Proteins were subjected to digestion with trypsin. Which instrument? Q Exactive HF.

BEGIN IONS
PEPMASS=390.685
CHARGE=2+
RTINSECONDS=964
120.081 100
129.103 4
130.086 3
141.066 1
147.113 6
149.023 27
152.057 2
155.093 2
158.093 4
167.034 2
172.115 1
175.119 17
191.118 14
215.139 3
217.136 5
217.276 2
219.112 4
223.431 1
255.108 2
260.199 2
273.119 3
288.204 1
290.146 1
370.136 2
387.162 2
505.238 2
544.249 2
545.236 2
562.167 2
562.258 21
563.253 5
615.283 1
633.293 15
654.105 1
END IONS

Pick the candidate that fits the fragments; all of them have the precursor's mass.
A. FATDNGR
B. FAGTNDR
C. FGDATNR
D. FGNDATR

Choice B, FAGTNDR. Tally of matched b and y ions: 4 for A, 6 for B, 2 for C and 2 for D.

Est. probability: 0.99
Fragment annotation:
120.081,Imm-F
562.258,y5
175.119,y1
633.293,y6
191.118,a2
219.112,b2
158.093,y1-NH3
273.119,y2-NH3
387.162,y3-NH3
545.236,y5-NH3
505.238,y4
544.249,y5-H2O
290.146,y2
615.283,y6-H2O